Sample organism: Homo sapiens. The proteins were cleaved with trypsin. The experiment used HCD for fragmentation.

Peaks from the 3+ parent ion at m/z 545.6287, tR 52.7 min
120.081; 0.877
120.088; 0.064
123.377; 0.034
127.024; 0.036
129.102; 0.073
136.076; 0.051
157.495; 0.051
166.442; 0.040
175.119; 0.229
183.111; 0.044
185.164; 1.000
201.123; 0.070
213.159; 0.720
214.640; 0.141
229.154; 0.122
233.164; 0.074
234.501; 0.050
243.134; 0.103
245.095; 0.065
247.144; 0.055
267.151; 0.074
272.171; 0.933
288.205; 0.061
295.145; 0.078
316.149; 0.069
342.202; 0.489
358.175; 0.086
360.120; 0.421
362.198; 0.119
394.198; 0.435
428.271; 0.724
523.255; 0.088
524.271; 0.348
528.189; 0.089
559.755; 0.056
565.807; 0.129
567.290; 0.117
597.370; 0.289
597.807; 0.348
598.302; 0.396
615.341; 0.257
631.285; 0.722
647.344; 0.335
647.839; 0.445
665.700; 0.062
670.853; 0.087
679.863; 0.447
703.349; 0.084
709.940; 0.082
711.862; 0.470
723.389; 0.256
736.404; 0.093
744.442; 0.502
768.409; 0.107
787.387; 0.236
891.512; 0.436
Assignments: 175.119 y1, 428.271 y3, 214.640 y3^2, 787.387 y6, 394.198 y6^2, 524.271 y8^2, 597.807 y9^2, 647.344 y10^2, 711.862 y11^2, 768.409 y12^2, 213.159 b2, 342.202 b3, 723.389 y6-CH4SO, 362.198 y6-CH4SO^2, 565.807 y9-CH4SO^2, 615.341 y10-CH4SO^2, 679.863 y11-CH4SO^2, 703.349 y11-NH3^2, 736.404 y12-CH4SO^2, 185.164 a2, 243.134 int. LE, 245.095 int. PM[Oxidation], 247.144 int. VF, 267.151 int. FF-CO, 295.145 int. FF, 360.120 int. PM[Oxidation]D, 523.255 int. EVFF, 120.081 imm(F)
Putative peptide: VLEVFFIPM[Oxidation]DPRR [99%]
Theoretical neutral mass: 1633.8650 Da; Precursor error: -0.5 ppm; Protein match: Ubiquitin carboxyl-terminal hydrolase 11 (USP11, P51784); Residues: 495-507; Taxon: Homo sapiens